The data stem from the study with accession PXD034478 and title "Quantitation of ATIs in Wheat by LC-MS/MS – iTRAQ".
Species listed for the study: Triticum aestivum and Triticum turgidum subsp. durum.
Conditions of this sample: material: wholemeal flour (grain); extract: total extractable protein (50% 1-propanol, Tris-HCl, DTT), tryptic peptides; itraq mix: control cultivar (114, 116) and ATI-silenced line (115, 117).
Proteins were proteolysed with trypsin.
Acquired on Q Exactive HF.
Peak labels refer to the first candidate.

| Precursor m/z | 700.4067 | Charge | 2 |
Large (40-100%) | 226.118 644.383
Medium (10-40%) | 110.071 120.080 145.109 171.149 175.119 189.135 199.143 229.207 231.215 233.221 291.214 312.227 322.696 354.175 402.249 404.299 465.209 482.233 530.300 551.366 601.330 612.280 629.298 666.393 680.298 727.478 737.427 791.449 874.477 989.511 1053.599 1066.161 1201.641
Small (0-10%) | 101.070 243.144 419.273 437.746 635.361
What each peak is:
  291.21 y1 +K[iTRAQ4plex]
  404.30 y2 +L
  551.37 y3 +F
  666.39 y4 +D
  737.43 y5 +A
  874.48 y6 +H
  437.75 y6 2+
  989.51 y7 +D
  601.33 y9 2+ +LV
  199.14 b2 +VV
  312.23 b3 +L
  171.15 a2
  110.07 H immonium
  120.08 F immonium
  145.11 intact tag
Peptide matches:
* VVLVDHADFLK[iTRAQ4plex] [high, 99%]
PTMs: an iTRAQ 4-plex tag on K11
Formula: C63[13C]3H106N15[15N]O17
Backbone bonds with an ion: 9 of 10
Measured neutral mass: 1398.799 Da